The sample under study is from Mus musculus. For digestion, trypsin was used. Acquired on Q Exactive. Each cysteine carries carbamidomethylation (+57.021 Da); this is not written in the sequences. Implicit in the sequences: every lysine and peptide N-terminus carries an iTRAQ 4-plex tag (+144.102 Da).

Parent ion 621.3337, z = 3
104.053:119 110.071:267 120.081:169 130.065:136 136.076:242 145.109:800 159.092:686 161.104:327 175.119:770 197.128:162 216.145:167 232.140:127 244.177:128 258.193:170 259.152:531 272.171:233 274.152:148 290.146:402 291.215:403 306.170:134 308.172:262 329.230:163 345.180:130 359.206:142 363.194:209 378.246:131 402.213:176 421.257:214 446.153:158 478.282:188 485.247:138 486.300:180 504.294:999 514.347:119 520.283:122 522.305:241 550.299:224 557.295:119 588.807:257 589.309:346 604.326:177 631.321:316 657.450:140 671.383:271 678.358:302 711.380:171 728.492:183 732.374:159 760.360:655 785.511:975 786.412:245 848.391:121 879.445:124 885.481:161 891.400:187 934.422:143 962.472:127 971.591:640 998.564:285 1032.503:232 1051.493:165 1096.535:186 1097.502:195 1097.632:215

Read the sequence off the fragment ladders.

The precursor m/z of 621.3337 at charge 3+ translates to a neutral mass of 1860.979 Da.

y ions read from the C-terminal end; the starting point is water plus a proton (19.018):
y1 175.119: +156.101 = R
y2 272.171: +97.052 = P
y4 657.450: +385.279 = a gap consistent with K(+144.10) + L/I
y5 728.492: +71.042 = A
y6 785.511: +57.019 = G
y7 971.591: +186.080 = W
MH+ exceeds the last y ion by 890.40, corresponding to a gap, not read here

The b ladder begins at 1.007 (a proton) and is read from the N-terminus:
b1 274.152: +273.145 = E with the terminal +144.10
b2 402.213: +128.061 = Q
b4 631.321: +229.108 = a gap consistent with Q + T
b5 760.360: +129.039 = E
b6 891.400: +131.040 = M

Result: EQ[229.108 Da]EMWGA[385.279 Da]PR, incomplete where a mass is shown.

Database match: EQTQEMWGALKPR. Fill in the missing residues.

The gap of 229.108 is TQ, calculated 229.106.
The gap of 385.279 is LK(itraq4), calculated 385.281.
Whole peptide: calculated 1860.976 Da, measured 1860.979.

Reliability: confident, 99%
Annotated peaks: 785.511 is y6, 145.109 is whole tag, 175.119 is y1, 159.092 is W immonium, 760.360 is b5, 971.591 is y7, 631.321 is b4, 786.412 is y12-NH3(2+), 272.171 is y2, 891.400 is b6, 728.492 is y5, 486.300 is y7(2+), 402.213 is b2, 329.230 is y4(2+), 274.152 is b1, 657.450 is y4, 485.247 is b3-H2O, 514.347 is int(GALK), 104.053 is M immonium